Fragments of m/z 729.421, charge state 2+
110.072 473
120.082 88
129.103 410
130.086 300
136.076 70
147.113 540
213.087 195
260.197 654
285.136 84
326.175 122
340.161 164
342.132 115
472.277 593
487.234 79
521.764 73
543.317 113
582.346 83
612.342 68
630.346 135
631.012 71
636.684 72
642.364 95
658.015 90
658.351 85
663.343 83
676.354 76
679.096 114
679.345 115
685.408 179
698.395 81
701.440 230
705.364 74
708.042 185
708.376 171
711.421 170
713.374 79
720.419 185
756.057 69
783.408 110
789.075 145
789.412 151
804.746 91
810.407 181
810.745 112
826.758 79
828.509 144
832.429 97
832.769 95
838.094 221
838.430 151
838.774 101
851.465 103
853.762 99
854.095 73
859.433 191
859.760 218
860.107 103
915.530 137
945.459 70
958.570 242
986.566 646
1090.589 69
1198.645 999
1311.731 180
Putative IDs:
1) VSRLATTVSAPDLK 0.90
Formula: C63H112N18O21
Calculated monoisotopic mass: 1456.8249 Da
Intensity explained: 49%
Cleavages seen: 5 of 13
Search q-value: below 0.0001
Source protein: Microtubule-associated protein 4 (Map4, P27546)
Residues: 893-906
Protein's organism: Mus musculus
Precursor neutral mass: 1456.827 Da
Order taken from the database: V1-V8, P11-D12
Fragment assignments:
| m/z | ion |
|---|---|
| 147.113 | y1+ |
| 260.197 | y2+ |
| 472.277 | y4+ |
| 543.317 | y5+ |
| 630.346 | y6+ |
| 915.530 | b9+ |
| 986.566 | b10+ |
| 1198.645 | b12+ |
| 1311.731 | b13+ |
| 129.103 | y1-H2O+ |
| 130.086 | y1-NH3+ |
| 612.342 | y6-H2O+ |
| 711.421 | b7-H2O+ |
| 958.570 | a10+ |
| 720.419 | p-H2O++ |
| 213.087 | int PD |

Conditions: The sample material stems from Mus musculus. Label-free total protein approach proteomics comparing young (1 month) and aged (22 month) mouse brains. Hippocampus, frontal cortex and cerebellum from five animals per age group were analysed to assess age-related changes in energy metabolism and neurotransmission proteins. The sample: strain: C57BL/10J; extract: SDS lysate, MED FASP LysC and trypsin digest. Cleaved with trypsin. Instrument used: Q Exactive HF. Fragmentation used: HCD.